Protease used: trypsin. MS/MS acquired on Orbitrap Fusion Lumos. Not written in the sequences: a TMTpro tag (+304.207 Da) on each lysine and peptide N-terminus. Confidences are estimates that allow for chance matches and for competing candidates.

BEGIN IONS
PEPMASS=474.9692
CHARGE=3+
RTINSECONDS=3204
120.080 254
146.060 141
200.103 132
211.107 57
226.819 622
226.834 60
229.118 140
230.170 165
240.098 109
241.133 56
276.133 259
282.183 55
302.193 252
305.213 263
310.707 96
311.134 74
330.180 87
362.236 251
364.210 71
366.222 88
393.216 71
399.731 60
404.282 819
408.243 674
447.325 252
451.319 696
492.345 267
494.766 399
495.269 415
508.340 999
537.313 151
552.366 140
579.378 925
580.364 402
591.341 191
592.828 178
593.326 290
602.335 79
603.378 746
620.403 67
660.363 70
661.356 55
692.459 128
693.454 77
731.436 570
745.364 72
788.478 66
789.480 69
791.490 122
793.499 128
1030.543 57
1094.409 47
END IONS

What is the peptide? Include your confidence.
VAQQLAGK [very strong, 99%]

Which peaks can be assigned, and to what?
200.103 -> internal-AQ, 305.213 -> intact tag, 404.282 -> b1, 447.325 -> a2, 451.319 -> y1, 508.340 -> y2, 579.378 -> y3, 603.378 -> b3, 692.459 -> y4, 731.436 -> b4

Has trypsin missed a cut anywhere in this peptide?
No missed cleavages.

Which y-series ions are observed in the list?
y1, y2, y3 and y4.

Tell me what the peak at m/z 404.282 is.
mz=404.282; ion=b1; description=the first residue (V), charge 1+

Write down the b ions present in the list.
b1, b3 and b4.